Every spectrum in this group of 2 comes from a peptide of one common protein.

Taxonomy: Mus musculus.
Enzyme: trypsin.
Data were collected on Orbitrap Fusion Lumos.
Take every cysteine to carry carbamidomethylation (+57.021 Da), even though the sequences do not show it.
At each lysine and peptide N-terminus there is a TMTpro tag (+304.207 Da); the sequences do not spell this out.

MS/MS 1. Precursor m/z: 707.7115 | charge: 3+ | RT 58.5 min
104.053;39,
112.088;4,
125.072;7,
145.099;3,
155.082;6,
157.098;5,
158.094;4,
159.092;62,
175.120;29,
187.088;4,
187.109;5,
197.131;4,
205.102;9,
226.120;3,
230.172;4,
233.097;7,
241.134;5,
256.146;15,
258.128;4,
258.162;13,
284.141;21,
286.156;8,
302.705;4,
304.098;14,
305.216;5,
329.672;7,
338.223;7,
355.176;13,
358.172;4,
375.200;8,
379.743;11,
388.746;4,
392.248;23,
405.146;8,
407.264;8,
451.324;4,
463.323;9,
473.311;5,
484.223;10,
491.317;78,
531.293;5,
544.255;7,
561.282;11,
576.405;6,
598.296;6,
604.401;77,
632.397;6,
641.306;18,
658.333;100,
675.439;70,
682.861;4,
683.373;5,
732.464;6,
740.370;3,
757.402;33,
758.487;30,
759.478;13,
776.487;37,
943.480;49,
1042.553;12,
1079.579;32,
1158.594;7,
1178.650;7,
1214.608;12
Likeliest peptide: SVIATMGDVWVPWAER
How sure: 0.99
Fragment ions: 175.120 [y1], 375.200 [y3], 561.282 [y4], 658.333 [y5], 329.672 [y5 2+], 757.402 [y6], 943.480 [y7], 1042.553 [y8], 1214.608 [y10], 392.248 [b1], 491.317 [b2], 604.401 [b3], 675.439 [b4], 776.487 [b5], 1079.579 [b8], 1178.650 [b9], 158.094 [y1-NH3], 358.172 [y3-NH3], 544.255 [y4-NH3], 641.306 [y5-NH3], 740.370 [y6-NH3], 473.311 [b2-H2O], 463.323 [a2], 576.405 [a3], 197.131 [internal VP], 205.102 [internal TM-CO], 233.097 [internal TM], 256.146 [internal PW-CO], 258.162 [internal VW-CO], 284.141 [internal PW], 286.156 [internal VW], 304.098 [internal MGD], 355.176 [internal PWA], 405.146 [internal TMGD], 484.223 [internal PWAE], 104.053 [immonium M], 112.088 [immonium R-NH3], 159.092 [immonium W], 305.216 [tag ion]

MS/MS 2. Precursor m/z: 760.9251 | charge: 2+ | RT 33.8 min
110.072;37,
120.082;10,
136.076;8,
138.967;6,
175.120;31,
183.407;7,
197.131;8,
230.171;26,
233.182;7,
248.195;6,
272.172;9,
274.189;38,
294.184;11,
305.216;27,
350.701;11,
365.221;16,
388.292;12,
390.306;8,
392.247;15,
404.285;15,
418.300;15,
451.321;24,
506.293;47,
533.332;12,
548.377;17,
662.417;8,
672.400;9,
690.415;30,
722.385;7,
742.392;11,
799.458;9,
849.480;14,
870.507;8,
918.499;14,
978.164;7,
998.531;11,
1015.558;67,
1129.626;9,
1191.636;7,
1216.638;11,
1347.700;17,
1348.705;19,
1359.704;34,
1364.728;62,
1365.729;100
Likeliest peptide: SNPPVAFTEVR
How sure: 0.99
Fragment ions: 175.120 [y1], 274.189 [y2], 722.385 [y6], 918.499 [y8], 1015.558 [y9], 392.247 [b1], 506.293 [b2], 799.458 [b5], 870.507 [b6], 998.531 [y9-NH3], 294.184 [internal PPV], 365.221 [internal PPVA], 120.082 [immonium F], 305.216 [tag ion]

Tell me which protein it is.
Protein phosphatase 1 regulatory subunit 3F (Ppp1r3f, Q9JIG4).

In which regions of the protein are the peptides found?
SNPPVAFTEVR (397-407), SVIATMGDVWVPWAER (606-621).

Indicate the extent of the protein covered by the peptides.
3% of the sequence (27 out of 799 residues).